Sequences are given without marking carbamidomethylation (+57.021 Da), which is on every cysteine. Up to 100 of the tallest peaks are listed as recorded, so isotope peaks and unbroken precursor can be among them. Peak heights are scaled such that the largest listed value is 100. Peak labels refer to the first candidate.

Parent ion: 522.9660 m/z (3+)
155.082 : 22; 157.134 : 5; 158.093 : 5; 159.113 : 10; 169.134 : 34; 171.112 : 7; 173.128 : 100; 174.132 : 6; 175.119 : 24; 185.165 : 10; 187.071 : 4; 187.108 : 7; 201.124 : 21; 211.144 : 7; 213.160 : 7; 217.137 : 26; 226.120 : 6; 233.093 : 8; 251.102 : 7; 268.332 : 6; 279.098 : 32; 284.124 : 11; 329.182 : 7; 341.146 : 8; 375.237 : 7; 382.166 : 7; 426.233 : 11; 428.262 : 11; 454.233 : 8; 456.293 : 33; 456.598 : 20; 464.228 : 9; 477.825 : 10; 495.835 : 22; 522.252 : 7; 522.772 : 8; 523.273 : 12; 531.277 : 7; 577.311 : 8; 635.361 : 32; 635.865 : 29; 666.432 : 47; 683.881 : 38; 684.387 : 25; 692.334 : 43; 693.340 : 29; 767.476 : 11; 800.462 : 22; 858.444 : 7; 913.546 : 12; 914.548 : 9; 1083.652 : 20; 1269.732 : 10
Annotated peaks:
173.128 → a2
174.132 → a2 iso1
201.124 → b2
284.124 → internal PGE
329.182 → y3-H2O
341.146 → internal PGEG
531.277 → y5
635.361 → y12++
635.865 → y12++ iso1
683.881 → y13++
684.387 → y13++ iso1
800.462 → y7
913.546 → y8
914.548 → y8 iso1
1083.652 → y10
Putative peptide: TVPGEGLIIRPSAEK
Probability correct: 90%
Molecular formula: C69H119N19O22 | Calculated mass: 1565.8777 Da | From protein: UDP-N-acetylmuramate--L-alanyl-gamma-D-glutamyl-meso-2,6-diaminoheptandioate ligase (mpl, Q9HX07) | Residues: 210-224 | Observed mass: 1565.876 Da

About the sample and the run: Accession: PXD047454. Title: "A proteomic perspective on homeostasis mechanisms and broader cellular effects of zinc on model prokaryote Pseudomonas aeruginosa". The sample analysed here came from Pseudomonas aeruginosa PAO1. Experimental condition: material: cells; medium: M9 minimal medium; time: 16 h (mid-log phase). Proteins were proteolysed with trypsin. Source instrument: Q Exactive.